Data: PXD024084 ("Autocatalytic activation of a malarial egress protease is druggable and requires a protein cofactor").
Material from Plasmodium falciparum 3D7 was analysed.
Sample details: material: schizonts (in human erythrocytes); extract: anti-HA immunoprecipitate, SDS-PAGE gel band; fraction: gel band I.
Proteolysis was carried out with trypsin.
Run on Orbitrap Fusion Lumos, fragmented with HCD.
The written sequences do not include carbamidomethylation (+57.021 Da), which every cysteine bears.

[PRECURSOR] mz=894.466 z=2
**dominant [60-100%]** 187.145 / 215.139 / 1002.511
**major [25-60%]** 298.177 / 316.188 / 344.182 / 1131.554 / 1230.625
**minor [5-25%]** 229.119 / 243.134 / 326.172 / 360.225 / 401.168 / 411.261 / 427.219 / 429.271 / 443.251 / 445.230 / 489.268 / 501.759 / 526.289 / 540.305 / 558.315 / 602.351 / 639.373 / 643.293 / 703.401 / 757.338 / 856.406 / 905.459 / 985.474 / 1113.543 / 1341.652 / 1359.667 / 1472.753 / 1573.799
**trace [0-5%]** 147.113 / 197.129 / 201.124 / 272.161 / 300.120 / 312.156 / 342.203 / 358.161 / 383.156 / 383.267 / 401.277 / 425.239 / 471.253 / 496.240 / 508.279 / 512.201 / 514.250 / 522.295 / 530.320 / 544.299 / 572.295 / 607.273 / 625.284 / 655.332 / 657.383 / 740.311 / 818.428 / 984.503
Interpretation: unidentified
Neutral mass: 1786.917 Da